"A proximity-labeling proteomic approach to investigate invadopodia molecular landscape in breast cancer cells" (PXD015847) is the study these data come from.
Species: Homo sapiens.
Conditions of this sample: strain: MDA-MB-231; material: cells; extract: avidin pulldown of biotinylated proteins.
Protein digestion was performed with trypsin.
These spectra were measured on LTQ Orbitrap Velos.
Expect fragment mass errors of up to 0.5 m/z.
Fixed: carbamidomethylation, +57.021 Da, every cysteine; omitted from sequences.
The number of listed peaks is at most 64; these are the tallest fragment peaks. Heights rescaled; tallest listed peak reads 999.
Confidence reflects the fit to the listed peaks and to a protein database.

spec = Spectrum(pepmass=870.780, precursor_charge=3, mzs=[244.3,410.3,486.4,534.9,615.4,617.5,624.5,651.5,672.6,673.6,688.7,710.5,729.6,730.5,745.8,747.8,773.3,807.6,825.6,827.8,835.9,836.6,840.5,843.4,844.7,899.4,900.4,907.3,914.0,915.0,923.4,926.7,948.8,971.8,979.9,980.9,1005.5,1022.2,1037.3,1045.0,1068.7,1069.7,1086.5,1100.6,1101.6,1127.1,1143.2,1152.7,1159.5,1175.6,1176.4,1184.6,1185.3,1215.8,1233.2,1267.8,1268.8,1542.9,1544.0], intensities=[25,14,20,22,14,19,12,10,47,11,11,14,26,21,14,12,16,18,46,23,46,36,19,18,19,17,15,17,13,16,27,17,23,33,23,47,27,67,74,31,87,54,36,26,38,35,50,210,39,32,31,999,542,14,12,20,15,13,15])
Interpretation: FFDLQM[Oxidation]QLLDKFPIEGGQKDPK
Conf.: confident
Theoretical neutral mass: 2609.3200 Da | Explained intensity: 49% | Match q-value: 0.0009 | Taxon: Homo sapiens | Neutral mass: 2609.318 Da | Residues whose order the peaks leave open: F1-D3, M6-L9, D10-K11, I14-E15, G16-D20, P21-K22
What each peak is:
| m/z | ion |
|---|---|
| 244.3 | y2 |
| 729.6 | y7 |
| 486.4 | y9++ |
| 1068.7 | y10 |
| 534.9 | y10++ |
| 1215.8 | y11 |
| 980.9 | y17++ |
| 1045.0 | y18++ |
| 1101.6 | y19++ |
| 1152.7 | b9 |
| 1542.9 | b12 |
| 1184.6 | b20++ |
| 1069.7 | y10 M+1 |
| 1544.0 | b12 M+1 |